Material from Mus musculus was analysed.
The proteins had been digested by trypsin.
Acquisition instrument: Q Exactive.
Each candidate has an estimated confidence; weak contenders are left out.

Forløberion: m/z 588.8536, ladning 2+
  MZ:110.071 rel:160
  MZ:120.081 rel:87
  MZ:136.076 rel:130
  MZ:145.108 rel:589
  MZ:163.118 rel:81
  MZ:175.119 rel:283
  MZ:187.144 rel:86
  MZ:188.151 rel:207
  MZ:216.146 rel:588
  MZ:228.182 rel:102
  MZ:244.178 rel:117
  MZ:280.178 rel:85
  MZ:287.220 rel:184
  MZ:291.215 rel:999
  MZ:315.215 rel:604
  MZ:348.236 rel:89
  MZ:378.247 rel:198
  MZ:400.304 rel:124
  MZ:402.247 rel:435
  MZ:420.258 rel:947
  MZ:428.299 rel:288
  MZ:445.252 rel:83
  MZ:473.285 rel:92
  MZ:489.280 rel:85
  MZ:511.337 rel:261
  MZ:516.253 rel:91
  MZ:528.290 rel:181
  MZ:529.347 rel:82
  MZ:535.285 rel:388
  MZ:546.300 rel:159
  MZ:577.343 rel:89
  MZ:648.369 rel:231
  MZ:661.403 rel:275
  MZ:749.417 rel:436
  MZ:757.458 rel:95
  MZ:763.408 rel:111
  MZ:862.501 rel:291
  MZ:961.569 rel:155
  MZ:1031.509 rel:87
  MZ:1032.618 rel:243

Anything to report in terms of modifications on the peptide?
Yes - an iTRAQ 4-plex tag on the N-terminus and an iTRAQ 4-plex tag on K8.

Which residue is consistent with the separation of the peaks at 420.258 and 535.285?
A difference of 115.027 is observed; it matches aspartate (D), residue mass 115.027.

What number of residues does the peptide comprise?
8 residues long.

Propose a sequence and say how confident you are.
[iTRAQ4plex]-AVLTIDEK[iTRAQ4plex] 0.90

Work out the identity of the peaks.
291.215 is y1; 420.258 is y2; 315.215 is b2; 145.108 is whole tag; 216.146 is b1; 749.417 is y5; 402.247 is y2-H2O; 535.285 is y3; 862.501 is y6; 428.299 is b3; 511.337 is b4-H2O; 648.369 is y4; 188.151 is a1; 287.220 is a2; 961.569 is y7; 400.304 is a3; 757.458 is b6; 529.347 is b4

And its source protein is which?
Alpha-1-antitrypsin 1-6 (Serpina1f, Q9DCQ7), residues 354 to 361.

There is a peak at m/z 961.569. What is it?
The m/z 961.569 peak is y7, meaning the last 7 residues (VLTIDEK), charge 1+.

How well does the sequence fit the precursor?
Error in ppm: -6.7 (calculated m/z 588.8575).